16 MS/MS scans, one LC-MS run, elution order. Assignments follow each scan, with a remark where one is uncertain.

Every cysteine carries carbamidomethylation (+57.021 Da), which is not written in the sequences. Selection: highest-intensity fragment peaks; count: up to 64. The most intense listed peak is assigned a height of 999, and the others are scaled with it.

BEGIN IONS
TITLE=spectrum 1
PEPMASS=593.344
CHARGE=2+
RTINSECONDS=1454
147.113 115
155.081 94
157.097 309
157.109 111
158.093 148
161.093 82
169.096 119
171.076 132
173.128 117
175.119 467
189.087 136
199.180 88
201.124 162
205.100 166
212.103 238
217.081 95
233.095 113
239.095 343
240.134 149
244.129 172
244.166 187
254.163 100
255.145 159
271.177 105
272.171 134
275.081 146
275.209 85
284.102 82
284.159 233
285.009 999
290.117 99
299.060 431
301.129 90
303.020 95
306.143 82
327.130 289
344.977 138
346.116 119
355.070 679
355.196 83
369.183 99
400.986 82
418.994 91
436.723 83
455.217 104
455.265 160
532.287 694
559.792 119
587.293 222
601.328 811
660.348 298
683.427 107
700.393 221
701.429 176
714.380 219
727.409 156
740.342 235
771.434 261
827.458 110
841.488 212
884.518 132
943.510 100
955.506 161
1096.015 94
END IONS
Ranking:
- TSLLAVPNDKK, 95%
Chemical formula: C52H92N14O17
Explained intensity: 17%
Species: Madurella mycetomatis
Interpreted peaks: 147.11 -> y1, 161.09 -> a2, 171.08 -> b2-18, 189.09 -> b2, 275.21 -> y2, 284.16 -> b3-18, 601.33 -> y5, 700.39 -> y6, 771.43 -> y7, 884.52 -> y8

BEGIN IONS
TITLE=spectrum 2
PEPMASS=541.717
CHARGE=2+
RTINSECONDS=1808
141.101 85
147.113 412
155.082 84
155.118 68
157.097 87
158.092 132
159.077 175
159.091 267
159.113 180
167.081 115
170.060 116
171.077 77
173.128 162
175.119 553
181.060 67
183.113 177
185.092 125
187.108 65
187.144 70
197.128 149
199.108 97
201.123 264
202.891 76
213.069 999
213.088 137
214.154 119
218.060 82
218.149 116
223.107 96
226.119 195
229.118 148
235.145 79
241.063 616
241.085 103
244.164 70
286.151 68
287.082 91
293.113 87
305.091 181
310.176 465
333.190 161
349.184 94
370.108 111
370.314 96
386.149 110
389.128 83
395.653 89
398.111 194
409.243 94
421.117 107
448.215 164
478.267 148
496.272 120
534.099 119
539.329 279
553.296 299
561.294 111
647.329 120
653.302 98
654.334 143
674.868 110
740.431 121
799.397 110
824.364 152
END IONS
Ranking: no reliable match

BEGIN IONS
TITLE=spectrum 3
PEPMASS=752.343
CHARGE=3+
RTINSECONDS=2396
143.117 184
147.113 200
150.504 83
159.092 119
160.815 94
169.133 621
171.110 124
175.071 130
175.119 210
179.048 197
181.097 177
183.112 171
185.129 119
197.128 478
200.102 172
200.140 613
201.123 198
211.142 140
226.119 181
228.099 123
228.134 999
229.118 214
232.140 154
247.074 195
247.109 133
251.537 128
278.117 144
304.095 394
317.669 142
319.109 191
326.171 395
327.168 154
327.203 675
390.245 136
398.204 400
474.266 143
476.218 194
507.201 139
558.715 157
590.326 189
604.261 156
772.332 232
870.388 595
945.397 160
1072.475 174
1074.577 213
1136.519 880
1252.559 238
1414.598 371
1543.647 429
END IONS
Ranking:
- VGMDLPVEYDGSGESEREGTK, 90%
Chemical formula: C93H147N25O38S
Explained intensity: 29%
Species: Madurella mycetomatis
Interpreted peaks: 147.11 -> y1, 304.10 -> GMD internal, 326.17 -> DLP internal, 590.33 -> y5, 604.26 -> PVEYD internal, 772.33 -> y14^2, 870.39 -> y16^2, 1136.52 -> y11, 1414.60 -> y13, 1543.65 -> y14

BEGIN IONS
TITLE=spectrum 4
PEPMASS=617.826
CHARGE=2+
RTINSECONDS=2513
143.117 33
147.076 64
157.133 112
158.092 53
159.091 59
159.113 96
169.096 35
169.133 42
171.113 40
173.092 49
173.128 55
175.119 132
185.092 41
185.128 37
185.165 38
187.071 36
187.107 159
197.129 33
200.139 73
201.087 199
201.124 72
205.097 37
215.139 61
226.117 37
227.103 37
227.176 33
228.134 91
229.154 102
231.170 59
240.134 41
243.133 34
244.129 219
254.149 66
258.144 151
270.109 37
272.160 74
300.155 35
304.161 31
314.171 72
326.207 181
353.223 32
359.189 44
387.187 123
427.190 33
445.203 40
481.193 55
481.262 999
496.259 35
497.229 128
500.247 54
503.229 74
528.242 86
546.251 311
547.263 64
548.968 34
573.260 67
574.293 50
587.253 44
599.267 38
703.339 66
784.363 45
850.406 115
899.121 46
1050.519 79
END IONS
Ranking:
- AISLFESTNPR, 90%
Chemical formula: C54H87N15O18
Explained intensity: 14%
Species: Madurella mycetomatis
Interpreted peaks: 157.13 -> a2, 158.09 -> y1-17, 175.12 -> y1, 185.13 -> b2, 254.15 -> b3-18, 272.16 -> b3, 574.29 -> y5, 703.34 -> y6, 850.41 -> y7, 1050.52 -> y9

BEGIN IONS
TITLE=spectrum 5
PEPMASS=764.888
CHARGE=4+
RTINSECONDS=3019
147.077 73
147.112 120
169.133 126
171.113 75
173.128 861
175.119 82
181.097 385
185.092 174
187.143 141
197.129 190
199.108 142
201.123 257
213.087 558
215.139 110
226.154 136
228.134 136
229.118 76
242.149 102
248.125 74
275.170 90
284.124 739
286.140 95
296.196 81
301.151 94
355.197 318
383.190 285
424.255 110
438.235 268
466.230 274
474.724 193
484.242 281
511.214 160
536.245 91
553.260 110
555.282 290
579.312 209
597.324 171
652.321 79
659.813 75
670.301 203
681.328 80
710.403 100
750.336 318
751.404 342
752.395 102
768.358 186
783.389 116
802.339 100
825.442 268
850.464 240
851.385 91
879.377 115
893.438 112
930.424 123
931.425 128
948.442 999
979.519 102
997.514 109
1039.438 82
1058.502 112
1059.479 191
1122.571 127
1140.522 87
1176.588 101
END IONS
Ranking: no peptide assigned

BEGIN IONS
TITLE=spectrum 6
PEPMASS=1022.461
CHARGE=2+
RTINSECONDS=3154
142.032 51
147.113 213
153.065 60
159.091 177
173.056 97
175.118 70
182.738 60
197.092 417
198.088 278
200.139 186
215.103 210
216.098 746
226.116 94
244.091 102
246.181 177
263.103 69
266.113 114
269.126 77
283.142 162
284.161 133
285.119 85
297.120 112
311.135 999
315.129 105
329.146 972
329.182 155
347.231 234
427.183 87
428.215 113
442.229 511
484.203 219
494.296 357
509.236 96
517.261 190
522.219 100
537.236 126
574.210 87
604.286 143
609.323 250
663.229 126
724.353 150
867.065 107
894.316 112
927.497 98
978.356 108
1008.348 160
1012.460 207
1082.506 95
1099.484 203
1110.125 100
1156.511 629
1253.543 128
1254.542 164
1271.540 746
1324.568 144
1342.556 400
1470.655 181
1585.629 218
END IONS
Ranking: not identified

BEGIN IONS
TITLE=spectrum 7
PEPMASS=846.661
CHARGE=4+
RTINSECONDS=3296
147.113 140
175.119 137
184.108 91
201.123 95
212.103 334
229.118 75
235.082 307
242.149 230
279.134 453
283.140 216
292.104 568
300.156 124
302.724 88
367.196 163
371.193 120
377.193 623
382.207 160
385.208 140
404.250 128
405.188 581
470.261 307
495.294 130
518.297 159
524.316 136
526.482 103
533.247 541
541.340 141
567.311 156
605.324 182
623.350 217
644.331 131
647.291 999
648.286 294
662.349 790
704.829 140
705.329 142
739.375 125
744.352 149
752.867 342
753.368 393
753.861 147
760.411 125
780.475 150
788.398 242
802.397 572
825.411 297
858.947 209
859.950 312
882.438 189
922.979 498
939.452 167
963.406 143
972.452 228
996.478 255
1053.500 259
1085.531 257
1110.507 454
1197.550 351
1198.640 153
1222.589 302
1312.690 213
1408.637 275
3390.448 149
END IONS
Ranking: no peptide assigned

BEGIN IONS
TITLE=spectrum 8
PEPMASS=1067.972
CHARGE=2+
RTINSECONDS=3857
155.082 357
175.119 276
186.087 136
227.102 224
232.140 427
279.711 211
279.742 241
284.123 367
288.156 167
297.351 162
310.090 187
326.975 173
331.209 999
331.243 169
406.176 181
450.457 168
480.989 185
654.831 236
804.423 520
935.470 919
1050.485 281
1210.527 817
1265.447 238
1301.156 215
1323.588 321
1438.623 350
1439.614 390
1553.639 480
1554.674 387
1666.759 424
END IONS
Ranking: not identified

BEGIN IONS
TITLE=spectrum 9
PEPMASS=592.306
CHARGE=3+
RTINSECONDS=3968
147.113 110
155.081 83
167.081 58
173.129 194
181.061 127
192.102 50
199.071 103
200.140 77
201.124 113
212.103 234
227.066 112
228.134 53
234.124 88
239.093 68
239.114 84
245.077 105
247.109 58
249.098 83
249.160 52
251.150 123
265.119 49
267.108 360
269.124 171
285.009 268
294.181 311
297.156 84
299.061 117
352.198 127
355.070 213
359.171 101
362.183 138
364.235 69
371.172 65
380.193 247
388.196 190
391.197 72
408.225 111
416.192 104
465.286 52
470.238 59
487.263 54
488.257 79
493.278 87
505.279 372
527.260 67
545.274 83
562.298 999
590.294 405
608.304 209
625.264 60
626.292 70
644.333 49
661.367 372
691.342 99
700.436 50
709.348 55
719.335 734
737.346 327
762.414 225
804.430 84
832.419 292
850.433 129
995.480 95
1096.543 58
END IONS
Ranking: unknown

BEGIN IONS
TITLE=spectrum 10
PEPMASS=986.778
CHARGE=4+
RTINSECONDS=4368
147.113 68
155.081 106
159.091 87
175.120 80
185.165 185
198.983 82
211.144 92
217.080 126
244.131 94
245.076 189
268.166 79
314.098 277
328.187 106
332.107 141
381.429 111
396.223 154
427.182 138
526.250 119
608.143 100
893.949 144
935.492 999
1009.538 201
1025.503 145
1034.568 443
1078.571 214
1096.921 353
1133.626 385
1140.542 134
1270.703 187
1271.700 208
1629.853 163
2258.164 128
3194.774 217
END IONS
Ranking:
- IVDESLPGLQQQLAASRPANIIETEHVVPLSTGFASR, 60%
- other, 40%
Interpreted peaks: 155.08 -> PG internal, 175.12 -> y1, 185.17 -> a2, 211.14 -> LP internal, 245.08 -> DE internal, 268.17 -> LPG internal, 328.19 -> b3, 396.22 -> PGLQ internal, 526.25 -> b5-18, 935.49 -> y9, 1034.57 -> y10, 1133.63 -> y11, 1270.70 -> y12, 1271.70 -> y12 isotope, 1629.85 -> y15

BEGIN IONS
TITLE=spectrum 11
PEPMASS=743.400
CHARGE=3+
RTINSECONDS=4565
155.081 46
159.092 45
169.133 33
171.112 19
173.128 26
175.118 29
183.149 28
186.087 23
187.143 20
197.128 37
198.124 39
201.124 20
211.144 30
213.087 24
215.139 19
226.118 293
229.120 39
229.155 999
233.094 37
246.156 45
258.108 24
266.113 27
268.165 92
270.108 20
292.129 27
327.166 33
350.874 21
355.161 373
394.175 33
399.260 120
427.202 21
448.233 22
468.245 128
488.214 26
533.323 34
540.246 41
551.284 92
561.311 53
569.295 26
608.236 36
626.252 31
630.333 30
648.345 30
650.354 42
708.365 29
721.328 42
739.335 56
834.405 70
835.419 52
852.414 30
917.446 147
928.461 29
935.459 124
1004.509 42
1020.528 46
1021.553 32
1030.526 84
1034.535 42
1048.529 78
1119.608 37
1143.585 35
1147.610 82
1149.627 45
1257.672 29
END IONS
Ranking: no confident match

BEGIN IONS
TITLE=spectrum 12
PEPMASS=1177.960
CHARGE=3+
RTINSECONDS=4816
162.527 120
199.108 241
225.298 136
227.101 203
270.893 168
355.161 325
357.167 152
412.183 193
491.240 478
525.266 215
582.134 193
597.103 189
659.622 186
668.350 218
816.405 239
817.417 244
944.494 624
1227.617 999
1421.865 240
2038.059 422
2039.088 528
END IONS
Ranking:
- LATPEQVAAAGAEATLPTVVISTIPADKPIDQGMR, 60%
- other, 40%
Interpreted peaks: 355.16 -> PEQ internal, 491.24 -> y4, 525.27 -> PEQVA internal, 816.41 -> y7, 944.49 -> y8, 1227.62 -> y11

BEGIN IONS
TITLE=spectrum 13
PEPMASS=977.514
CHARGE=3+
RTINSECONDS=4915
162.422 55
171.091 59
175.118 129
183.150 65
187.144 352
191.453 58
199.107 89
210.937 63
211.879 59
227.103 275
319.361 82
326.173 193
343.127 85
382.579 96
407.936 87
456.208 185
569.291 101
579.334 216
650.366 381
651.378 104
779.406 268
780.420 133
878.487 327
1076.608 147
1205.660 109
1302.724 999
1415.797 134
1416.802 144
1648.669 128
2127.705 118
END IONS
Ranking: not identified

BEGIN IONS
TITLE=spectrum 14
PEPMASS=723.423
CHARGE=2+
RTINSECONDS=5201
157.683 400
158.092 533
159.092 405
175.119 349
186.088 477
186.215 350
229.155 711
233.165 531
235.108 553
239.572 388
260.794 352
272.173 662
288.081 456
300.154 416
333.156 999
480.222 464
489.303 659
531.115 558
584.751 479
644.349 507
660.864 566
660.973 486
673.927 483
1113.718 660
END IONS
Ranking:
- NAFLDALVISGVVK, 35%
- other, 65%
Interpreted peaks: 158.09 -> a2, 186.09 -> b2, 229.16 -> y2-17, 300.15 -> LDA internal, 333.16 -> b3, 489.30 -> y5

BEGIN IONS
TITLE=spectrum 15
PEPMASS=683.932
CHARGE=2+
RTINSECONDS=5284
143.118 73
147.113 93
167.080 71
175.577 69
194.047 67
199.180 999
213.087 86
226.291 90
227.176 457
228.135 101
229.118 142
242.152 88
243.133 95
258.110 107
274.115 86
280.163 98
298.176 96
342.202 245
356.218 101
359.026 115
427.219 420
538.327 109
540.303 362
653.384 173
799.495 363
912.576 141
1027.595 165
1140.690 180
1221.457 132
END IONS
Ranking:
- IILDLPSLELLK, 90%
Chemical formula: C65H115N13O18
Explained intensity: 78%
Species: Madurella mycetomatis
Interpreted peaks: 147.11 -> y1, 199.18 -> a2, 227.18 -> b2, 229.12 -> LD internal, 243.13 -> LE internal, 280.16 -> LPS-18 internal, 298.18 -> LPS internal, 342.20 -> ILD internal, 356.22 -> LEL internal, 427.22 -> PSLE internal, 540.30 -> PSLEL internal, 653.38 -> PSLELL internal, 799.50 -> y7, 912.58 -> y8, 1027.60 -> y9, 1140.69 -> y10

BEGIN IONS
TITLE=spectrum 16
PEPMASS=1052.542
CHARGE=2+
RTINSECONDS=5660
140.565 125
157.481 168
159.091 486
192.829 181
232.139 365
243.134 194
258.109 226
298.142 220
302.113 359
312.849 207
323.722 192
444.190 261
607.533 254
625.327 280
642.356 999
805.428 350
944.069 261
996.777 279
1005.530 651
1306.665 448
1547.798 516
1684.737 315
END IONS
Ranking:
- AIWDALENSVSLYPALEGR, 90%
Chemical formula: C95H146N24O30
Explained intensity: 52%
Species: Madurella mycetomatis
Interpreted peaks: 159.09 -> W immonium, 232.14 -> y2, 243.13 -> LE internal, 302.11 -> WD internal, 625.33 -> y6-17, 642.36 -> y6, 1005.53 -> y9, 1547.80 -> y14

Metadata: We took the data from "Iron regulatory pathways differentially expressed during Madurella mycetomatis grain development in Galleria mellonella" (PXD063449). The sample derives from Madurella mycetomatis. Madurella mycetomatis grain formation was studied in a Galleria mellonella larval infection model by transcriptomics. Experimental condition: strain: MM55; material: mycelia; treatment: iron limitation; time: 7 days; medium: iron-deplete yeast nitrogen base with glucose and glutamine, pH 6.5; extract: SDS lysate, FASP tryptic digest. Digestion enzyme: trypsin. Recorded with HCD fragmentation (instrument: Q Exactive).